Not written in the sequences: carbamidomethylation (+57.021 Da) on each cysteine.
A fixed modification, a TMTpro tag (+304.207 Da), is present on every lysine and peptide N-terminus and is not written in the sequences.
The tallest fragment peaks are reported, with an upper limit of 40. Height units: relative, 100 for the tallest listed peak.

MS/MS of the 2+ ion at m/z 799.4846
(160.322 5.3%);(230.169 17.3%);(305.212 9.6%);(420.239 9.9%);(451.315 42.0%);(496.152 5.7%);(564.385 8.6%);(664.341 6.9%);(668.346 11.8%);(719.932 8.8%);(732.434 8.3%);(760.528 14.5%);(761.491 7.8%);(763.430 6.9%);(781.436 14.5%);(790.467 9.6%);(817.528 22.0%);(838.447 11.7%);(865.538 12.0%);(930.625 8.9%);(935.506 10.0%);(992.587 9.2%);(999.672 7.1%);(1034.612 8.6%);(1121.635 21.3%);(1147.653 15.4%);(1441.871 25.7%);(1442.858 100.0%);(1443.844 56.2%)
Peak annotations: 451.315 is y_1 +K, 760.528 is y_4 +PVL, 817.528 is y_5 +G, 930.625 is y_6 +L, 420.239 is b_1 +D, 668.346 is b_3 +TF, 781.436 is b_4 +L, 838.447 is b_5 +G, 935.506 is b_6 +P, 1147.653 is b_8 +VL, 763.430 is b_4-H2O, 790.467 is precursor-H2O 2+, 305.212 is whole tag
Rank 1: DTFLGPVLK
Confidence: 99%
Alternative assignments: none close
Modifications: only the fixed ones
Molecular formula: C63[13C]14H126N12[15N]4O19
Explained intensity: 38%
Backbone bonds with an ion: 6 of 8
Source protein: Nucleolar complex protein 2 homolog (NOC2L, Q9Y3T9)
Protein positions: 326-334
Organism: Homo sapiens
Measured neutral mass: 1596.955 Da
Residues whose order the peaks leave open: T2-F3, V7-L8

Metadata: The study's record names Homo sapiens and Bos taurus. Conditions of this sample: strain: Expi293; material: cell line tryptic peptides; treatment: Tris quench. Digest: trypsin. Peptides were fragmented with HCD and the spectra were recorded on Orbitrap Ascend.